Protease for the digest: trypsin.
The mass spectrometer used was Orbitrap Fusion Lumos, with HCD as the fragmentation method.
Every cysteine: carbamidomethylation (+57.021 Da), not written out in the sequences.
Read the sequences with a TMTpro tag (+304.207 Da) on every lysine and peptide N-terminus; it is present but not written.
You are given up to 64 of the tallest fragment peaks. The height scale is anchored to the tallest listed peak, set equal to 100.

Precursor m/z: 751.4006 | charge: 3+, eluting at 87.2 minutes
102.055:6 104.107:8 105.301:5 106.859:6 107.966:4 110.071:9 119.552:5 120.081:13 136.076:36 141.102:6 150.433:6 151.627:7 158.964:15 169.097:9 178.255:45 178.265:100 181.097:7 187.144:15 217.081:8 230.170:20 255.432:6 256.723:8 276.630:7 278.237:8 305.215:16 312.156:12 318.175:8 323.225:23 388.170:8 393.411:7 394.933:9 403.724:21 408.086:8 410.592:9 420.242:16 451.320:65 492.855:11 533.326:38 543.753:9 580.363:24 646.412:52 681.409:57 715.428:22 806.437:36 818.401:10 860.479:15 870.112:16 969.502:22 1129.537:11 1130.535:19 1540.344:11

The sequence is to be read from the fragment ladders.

At charge 3+, a precursor m/z of 751.4006 gives a neutral mass of 2251.180 Da.

y series, C-terminal end first, starting from the mass of water plus a proton (19.018):
y1 451.320: +432.302 = K(+304.21)
y2 580.363: +129.043 = E
y3 681.409: +101.046 = T
Last y ion to MH+: 1570.78 = a gap, not read here

With a proton (1.007) as the starting point, the b ladder from the N-terminus reads:
b1 420.242: +419.235 = D with the terminal +304.21
b2 533.326: +113.084 = L/I
b3 646.412: +113.086 = L/I
b4 806.437: +160.025 = C(+57.02)
b5 969.502: +163.065 = Y
b6 1129.537: +160.035 = C(+57.02)

From b 1129.537, y 681.409 and the neutral mass: 442.25 = a gap, not read here

That gives DLLCYC<gap 442.25>TEK; these steps do not settle the rest. Read L as L or I.

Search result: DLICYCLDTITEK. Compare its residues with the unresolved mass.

Gap 442.25 -> LDTI (442.243)
Its calculated mass is 2251.173 Da, and the precursor gives 2251.180.

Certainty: 99%
Fragment matches: y1 at 451.320 | y2 at 580.363 | y3 at 681.409 | b1 at 420.242 | b2 at 533.326 | b3 at 646.412 | b4 at 806.437 | b5 at 969.502 | b6 at 1129.537 | immonium E at 102.055 | immonium Y at 136.076 | tag ion at 305.215